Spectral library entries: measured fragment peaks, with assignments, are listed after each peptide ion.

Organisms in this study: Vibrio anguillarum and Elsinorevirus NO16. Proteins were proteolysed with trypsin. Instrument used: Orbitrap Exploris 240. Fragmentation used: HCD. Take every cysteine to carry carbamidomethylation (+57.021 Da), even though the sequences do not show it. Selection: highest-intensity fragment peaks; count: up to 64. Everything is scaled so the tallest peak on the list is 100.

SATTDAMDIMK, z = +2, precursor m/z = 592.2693
-----
[102.055 5];
[104.053 21] <imm. M>;
[129.102 19] <y1-H2O+>;
[130.086 35] <y1-NH3+>;
[131.081 100] <a2+>;
[133.085 4];
[136.075 6];
[145.097 4] <AT-CO internal>;
[147.113 29] <y1+>;
[155.080 4] <AT-H2O internal>;
[157.097 11];
[158.092 5];
[159.076 66] <b2+>;
[159.091 5];
[167.080 4];
[173.091 6] <AT internal>;
[175.105 18];
[185.091 19] <TT-H2O internal>;
[187.070 5] <DA internal>;
[198.086 5];
[201.122 6];
[203.103 4] <TT internal>;
[213.087 5];
[214.117 11];
[217.081 10] <TD internal>;
[217.137 5];
[232.139 8];
[242.113 14] <b3-H2O+>;
[247.074 7] <MD internal>;
[251.120 4];
[260.123 12] <b3+>;
[278.153 36] <y2+>;
[288.117 11] <TDA internal>;
[300.117 7];
[318.111 18] <DAM internal>;
[331.207 10];
[332.210 10];
[343.162 5] <b4-H2O+>;
[343.663 5];
[360.156 7] <MDI internal>;
[389.164 7] <ATTD internal>;
[391.237 19] <y3+>;
[431.193 5] <AMDI internal>;
[433.138 28] <DAMD internal>;
[463.230 5];
[482.214 5];
[495.220 8];
[506.261 20] <y4+>;
[534.180 11];
[546.223 7];
[574.265 65];
[599.213 8];
[617.221 4];
[635.230 5];
[637.305 18] <y5+>;
[647.267 7];
[703.349 4];
[708.338 33] <y6+>;
[743.446 5];
[775.299 4];
[823.368 45] <y7+>;
[824.361 7];
[924.413 28] <y8+>;
[1025.455 16] <y9+>
-----
Probability correct: 0.99